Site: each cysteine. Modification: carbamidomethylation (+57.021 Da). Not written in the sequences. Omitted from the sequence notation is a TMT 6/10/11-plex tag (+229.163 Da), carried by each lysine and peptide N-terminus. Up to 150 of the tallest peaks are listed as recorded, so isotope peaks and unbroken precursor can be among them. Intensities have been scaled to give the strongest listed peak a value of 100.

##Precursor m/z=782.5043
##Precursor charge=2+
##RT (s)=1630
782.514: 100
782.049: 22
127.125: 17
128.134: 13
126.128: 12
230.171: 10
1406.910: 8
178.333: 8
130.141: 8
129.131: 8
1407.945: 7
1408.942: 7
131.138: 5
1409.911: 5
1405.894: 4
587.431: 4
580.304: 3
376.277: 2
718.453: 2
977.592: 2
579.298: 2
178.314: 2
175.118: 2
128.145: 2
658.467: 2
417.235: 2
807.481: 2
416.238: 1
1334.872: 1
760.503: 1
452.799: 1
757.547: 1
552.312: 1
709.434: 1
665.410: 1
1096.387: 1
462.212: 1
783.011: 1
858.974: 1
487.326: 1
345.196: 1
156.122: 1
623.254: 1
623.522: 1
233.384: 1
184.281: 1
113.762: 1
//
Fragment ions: 376.277 -> y1, 665.410 -> y4, 807.481 -> y6, 977.592 -> y8, 587.431 -> b1, 658.467 -> b2, 757.547 -> b3, 782.514 -> prec++, 230.171 -> cleaved tag, 126.128 -> reporter, 127.125 -> reporter, 128.134 -> reporter, 129.131 -> reporter, 130.141 -> reporter, 131.138 -> reporter, 783.011 -> prec++ 13C
Leading candidate: KAVAATSTK (98%)
Calculated monoisotopic mass: 1562.9964 Da
Precursor mass error: -1.5 ppm
Explained intensity: 67%
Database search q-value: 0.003
Protein's organism: Homo sapiens
Stretches of unproven order: T6-T8

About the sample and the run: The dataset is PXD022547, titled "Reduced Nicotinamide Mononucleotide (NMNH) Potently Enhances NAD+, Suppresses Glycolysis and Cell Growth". The sample originates from Homo sapiens. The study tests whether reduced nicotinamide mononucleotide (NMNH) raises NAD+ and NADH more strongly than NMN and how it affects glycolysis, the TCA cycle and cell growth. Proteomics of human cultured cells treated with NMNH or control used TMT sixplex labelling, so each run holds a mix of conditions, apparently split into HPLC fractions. Sample conditions: material: cultured cells. The peptides come from proteins digested with trypsin. MS/MS on Orbitrap Fusion Lumos, fragmentation by HCD.